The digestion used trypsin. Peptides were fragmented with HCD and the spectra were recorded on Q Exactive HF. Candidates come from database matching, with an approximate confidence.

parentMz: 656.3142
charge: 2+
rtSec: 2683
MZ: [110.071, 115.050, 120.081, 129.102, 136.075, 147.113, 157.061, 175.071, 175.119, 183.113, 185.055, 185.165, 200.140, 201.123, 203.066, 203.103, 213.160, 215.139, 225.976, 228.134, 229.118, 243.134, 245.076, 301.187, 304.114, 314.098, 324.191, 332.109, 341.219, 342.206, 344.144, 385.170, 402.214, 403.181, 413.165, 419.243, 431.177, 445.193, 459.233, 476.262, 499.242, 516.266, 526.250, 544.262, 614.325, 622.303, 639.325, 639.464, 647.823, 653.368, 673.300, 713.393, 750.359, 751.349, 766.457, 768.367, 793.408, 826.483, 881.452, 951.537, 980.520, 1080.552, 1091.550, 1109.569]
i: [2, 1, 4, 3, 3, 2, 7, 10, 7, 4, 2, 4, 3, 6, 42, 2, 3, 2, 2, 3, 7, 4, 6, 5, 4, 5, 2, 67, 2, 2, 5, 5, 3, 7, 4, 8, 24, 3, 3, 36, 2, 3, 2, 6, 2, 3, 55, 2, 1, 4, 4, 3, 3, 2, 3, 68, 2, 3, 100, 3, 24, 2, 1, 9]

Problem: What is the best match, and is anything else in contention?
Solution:
* SDEVLEYGPFR (99%)

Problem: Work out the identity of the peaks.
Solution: 175.12 = y1; 419.24 = y3; 476.26 = y4; 639.33 = y5; 768.37 = y6; 881.45 = y7; 980.52 = y8; 1109.57 = y9; 203.07 = b2; 332.11 = b3; 431.18 = b4; 544.26 = b5; 673.30 = b6; 402.21 = y3-NH3; 459.23 = y4-NH3; 622.30 = y5-NH3; 750.36 = y6-H2O; 1091.55 = y9-H2O; 185.06 = b2-H2O; 314.10 = b3-H2O; 413.17 = b4-H2O; 526.25 = b5-H2O; 175.07 = a2; 304.11 = a3; 403.18 = a4; 516.27 = a5; 185.17 = int VL-CO; 201.12 = int EV-CO; 213.16 = int VL; 215.14 = int LE-CO; 229.12 = int EV; 243.13 = int LE; 245.08 = int DE; 344.14 = int DEV; 120.08 = F immonium; 136.08 = Y immonium

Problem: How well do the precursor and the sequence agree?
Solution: Calc. m/z 656.3144, error -0.3 ppm.